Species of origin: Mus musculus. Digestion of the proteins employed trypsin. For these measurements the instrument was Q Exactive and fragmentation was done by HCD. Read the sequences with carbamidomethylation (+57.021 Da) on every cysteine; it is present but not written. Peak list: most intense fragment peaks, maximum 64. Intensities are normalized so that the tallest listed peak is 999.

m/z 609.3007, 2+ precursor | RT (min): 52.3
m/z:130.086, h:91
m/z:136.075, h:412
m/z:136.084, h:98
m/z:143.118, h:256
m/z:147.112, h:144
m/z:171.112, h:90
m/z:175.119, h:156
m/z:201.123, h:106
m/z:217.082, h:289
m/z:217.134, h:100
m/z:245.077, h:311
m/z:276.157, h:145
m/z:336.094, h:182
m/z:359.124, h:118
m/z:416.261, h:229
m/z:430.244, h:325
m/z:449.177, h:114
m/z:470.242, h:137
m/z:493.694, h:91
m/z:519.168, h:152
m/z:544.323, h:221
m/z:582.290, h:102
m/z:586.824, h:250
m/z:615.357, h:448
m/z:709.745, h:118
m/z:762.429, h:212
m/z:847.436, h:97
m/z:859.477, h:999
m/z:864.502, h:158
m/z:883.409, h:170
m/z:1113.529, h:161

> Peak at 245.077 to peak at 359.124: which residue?
The gap amounts to 114.047; the matching residue is asparagine (N) at residue mass 114.043.

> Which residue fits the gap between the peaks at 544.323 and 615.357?
A residue mass of 71.037, that of alanine (A), matches the observed gap of 71.034.

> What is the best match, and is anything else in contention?
DENPFAQGALR (very high)

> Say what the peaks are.
y1 175.12; a2 217.08; b2 245.08; b3 359.12; y4 416.26; y8++ 430.24; y5 544.32; y6 615.36; y7 762.43; y8 859.48

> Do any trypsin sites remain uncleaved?
Zero.

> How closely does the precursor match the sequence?
With a calculated m/z of 609.2991, the error comes to +2.6 ppm.